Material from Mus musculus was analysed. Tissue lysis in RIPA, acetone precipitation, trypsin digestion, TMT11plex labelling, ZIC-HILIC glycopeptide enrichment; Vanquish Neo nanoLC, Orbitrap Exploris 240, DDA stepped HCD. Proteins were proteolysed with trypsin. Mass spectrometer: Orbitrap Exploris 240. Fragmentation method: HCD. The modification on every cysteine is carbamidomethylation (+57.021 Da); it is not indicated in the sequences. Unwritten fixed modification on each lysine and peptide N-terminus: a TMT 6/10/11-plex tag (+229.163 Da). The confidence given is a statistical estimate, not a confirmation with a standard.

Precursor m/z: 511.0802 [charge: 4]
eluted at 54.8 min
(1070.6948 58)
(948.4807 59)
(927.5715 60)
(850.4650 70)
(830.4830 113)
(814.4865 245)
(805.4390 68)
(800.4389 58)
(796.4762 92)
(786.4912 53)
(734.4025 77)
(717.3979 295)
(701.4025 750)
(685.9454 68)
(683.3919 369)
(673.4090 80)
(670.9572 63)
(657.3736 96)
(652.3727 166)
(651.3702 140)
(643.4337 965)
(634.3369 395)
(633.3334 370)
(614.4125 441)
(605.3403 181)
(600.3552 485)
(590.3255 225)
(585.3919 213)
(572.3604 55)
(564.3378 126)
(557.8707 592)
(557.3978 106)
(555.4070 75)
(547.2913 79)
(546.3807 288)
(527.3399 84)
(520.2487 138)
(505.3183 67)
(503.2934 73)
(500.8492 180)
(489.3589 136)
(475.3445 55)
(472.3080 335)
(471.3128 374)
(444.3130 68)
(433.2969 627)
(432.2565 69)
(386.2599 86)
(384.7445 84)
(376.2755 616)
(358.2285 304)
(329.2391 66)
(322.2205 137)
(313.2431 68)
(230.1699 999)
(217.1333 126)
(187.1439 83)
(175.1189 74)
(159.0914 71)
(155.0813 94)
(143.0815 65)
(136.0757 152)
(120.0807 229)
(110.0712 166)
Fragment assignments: cleaved tag 230.1699, y4+ 643.4337, b4+ 701.4025, y1+ 376.2755, y6++ 557.8707, b3+ 600.3552, y7++ 614.4125, b2+ 471.3128, b4-H2O+ 683.3919, NK internal 472.3080, b1+ 358.2285, y3+ 546.3807, b5+ 814.4865, LNK internal 585.3919, y5++ 500.8492, y4++ 322.2205, y2+ 489.3589, PG internal 155.0813, b5-H2O+ 796.4762, a4+ 673.4090, NK-CO internal 444.3130, y8++ 670.9572, b6+ 927.5715, a3+ 572.3604, a5+ 786.4912
Best hit: QLETILNKPGLK
How sure: confident
Could also be: nothing close
Modifications: only the fixed ones | Monoisotopic mass: 2040.2915 Da | Precursor mass error: +0.1 ppm | Share of listed intensity explained: 61% | Backbone bonds with an ion: 11 of 11 | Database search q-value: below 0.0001 | Source protein: 3-alpha-hydroxysteroid dehydrogenase type 1 (Akr1c14, Q91WT7) | Location: 172-183 | Protein's organism: Mus musculus | Precursor neutral mass: 2040.292 Da | Residues whose order the peaks leave open: none